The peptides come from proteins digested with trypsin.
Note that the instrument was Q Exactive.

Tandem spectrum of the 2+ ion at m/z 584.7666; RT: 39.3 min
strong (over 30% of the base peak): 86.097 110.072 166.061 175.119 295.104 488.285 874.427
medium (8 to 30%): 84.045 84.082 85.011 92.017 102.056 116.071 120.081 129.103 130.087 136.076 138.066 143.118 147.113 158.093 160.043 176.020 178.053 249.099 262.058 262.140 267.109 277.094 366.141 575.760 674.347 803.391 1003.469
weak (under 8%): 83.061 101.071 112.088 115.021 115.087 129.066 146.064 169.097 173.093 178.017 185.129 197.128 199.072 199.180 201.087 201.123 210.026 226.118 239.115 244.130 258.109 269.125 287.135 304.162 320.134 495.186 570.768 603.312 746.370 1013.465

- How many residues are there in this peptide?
  It has 10 residues.

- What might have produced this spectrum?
  [Formyl]-HEAEADAIER
P(correct): 90%

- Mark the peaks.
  {"immonium E-H2O": 84.045, "immonium L/I": 86.097, "immonium E": 102.056, "immonium H": 110.072, "immonium R-NH3": 112.088, "a1+": 138.066, "y1-NH3+": 158.093, "b1+": 166.061, "int EA-CO": 173.093, "y1+": 175.119, "int AI": 185.129, "int EA": 201.087, "int ADA": 258.109, "a2+": 267.109, "b2-H2O+": 277.094, "y2-NH3+": 287.135, "b2+": 295.104, "y2+": 304.162, "b3+": 366.141, "y4+": 488.285, "b4+": 495.186, "precursor-H2O++": 575.760, "y5+": 603.312, "y6+": 674.347, "y7+": 803.391, "y8+": 874.427, "y9+": 1003.469}

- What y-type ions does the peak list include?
  y1, y2, y4, y5, y6, y7, y8 and y9.

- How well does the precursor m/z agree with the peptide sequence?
  Calc. m/z 584.7651, error +2.6 ppm.

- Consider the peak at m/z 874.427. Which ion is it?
  m/z 874.427 is assigned as y8+, that is, the last 8 residues (AEADAIER), charge 1+.